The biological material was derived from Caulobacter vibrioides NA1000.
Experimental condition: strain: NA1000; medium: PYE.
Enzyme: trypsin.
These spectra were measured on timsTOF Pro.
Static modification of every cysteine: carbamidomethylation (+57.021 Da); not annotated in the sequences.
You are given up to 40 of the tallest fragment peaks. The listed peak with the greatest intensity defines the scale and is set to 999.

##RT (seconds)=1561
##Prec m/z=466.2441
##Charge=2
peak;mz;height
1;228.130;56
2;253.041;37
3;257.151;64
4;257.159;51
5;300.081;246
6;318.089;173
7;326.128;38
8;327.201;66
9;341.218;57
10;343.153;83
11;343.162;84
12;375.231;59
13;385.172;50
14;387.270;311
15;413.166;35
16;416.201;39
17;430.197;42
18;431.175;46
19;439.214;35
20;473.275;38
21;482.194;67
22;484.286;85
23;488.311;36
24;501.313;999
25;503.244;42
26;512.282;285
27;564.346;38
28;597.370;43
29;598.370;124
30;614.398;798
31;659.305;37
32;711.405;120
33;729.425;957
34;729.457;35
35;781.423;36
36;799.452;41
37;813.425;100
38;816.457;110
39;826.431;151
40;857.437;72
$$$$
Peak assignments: {"387.270": "y3", "501.313": "y4", "614.398": "y5", "729.425": "y6", "816.457": "y7", "318.089": "b3", "431.175": "b4", "257.159": "y2-NH3", "484.286": "y4-NH3", "597.370": "y5-NH3", "711.405": "y6-H2O", "300.081": "b3-H2O", "413.166": "b4-H2O", "327.201": "int. NLV", "341.218": "int. LNL", "343.162": "int. DLN"}
Interpretation: DSDLNLVR
Assignment confidence: 0.99
PTMs: none
Mass error: -3.7 ppm
Source protein: Thiol:disulfide interchange protein tlpA (CCNA_02293, A0A0H3CAB2)
Location: 135-142
Organism: Caulobacter vibrioides
Measured neutral mass: 930.474 Da